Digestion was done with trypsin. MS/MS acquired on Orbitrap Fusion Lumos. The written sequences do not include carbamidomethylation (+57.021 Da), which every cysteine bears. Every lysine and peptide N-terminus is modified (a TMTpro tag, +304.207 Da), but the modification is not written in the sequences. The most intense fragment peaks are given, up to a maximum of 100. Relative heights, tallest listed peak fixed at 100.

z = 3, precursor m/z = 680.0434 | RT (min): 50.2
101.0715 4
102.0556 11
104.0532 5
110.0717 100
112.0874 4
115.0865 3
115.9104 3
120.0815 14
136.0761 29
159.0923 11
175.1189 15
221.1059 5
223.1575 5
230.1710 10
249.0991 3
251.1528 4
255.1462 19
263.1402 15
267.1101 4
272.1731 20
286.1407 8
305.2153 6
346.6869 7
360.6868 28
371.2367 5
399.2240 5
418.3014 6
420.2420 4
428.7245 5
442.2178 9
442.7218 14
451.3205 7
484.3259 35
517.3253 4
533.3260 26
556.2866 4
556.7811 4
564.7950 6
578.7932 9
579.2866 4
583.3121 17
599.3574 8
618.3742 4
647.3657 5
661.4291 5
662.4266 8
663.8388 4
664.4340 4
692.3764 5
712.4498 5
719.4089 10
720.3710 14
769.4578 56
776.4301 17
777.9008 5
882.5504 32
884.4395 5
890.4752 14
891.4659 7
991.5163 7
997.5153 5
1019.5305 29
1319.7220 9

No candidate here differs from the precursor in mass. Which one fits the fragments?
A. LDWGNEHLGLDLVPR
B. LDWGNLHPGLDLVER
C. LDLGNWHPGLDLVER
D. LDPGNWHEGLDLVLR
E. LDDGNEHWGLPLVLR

Result: A, LDWGNEHLGLDLVPR.

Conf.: confident, 99%
Annotation:
- 175.1189: y1
- 272.1731: y2
- 371.2367: y3
- 484.3259: y4
- 599.3574: y5
- 712.4498: y6
- 769.4578: y7
- 882.5504: y8
- 1319.7220: y12
- 418.3014: b1
- 533.3260: b2
- 719.4089: b3
- 776.4301: b4
- 890.4752: b5
- 1019.5305: b6
- 578.7932: b7^2
- 663.8388: b9^2
- 720.3710: b10^2
- 777.9008: b11^2
- 255.1462: y2-17
- 991.5163: a6
- 223.1575: int. HL-28
- 249.0991: int. EH-18
- 251.1528: int. HL
- 267.1101: int. EH
- 286.1407: int. GLD
- 399.2240: int. LGLD
- 102.0556: immonium E
- 110.0717: immonium H
- 112.0874: immonium R-17
- 159.0923: immonium W
- 305.2153: tag ion